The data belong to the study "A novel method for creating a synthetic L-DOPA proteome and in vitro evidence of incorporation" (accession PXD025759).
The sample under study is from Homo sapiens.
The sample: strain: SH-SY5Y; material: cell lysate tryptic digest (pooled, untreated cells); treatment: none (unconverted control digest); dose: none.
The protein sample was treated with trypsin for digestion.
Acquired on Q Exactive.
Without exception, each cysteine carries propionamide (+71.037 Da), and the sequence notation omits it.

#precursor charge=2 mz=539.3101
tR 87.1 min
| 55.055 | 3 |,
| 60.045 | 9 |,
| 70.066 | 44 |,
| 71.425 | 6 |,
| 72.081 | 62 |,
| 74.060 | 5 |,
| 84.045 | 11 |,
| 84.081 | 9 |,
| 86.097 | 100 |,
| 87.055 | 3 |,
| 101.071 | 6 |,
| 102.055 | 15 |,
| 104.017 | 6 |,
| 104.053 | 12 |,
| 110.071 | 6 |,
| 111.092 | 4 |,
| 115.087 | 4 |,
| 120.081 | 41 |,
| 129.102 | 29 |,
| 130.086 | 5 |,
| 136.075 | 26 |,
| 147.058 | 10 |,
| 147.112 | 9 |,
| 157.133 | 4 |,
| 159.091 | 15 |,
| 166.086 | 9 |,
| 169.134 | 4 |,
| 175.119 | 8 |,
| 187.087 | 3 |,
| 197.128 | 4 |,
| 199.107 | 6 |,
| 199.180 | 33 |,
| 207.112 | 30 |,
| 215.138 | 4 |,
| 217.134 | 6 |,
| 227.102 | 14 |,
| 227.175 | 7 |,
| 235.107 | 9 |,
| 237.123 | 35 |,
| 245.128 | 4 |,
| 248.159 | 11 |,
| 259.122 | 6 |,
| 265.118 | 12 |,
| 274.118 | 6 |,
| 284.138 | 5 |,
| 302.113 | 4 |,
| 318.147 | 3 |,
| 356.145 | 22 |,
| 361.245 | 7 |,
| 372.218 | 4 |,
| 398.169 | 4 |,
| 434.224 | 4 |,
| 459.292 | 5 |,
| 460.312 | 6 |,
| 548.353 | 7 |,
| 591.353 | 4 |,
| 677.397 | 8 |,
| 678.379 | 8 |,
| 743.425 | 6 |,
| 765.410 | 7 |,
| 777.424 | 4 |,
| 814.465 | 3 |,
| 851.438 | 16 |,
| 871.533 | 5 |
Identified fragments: 175.12 y1 +R | 548.35 y4 +LFI | 677.40 y5 +E | 851.44 y6 +C | 227.18 b2 +LL | 199.18 a2 | 84.05 immonium E-H2O | 86.10 immonium L/I | 102.06 immonium E | 120.08 immonium F
Top hit: LLCELFIR
Reliability: secure
Modifications: only the fixed ones; Elemental formula: C50H84N12O12S; Calculated monoisotopic mass: 1076.6052 Da; Protein: Protein polybromo-1 (PBRM1, Q86U86); Protein positions: 67-74; Taxon: Homo sapiens; Measured neutral mass: 1076.606 Da; Stretches of unproven order: L5-I7
Apparently also in the isolation window: SFYPEEVSSMVLTK/3 at m/z 539.60, with 147.11 y1 | 235.11 b2 | 248.16 y2 | 361.25 y3 | 398.17 b3 | 460.31 y4 | 591.35 y5 | 678.38 y6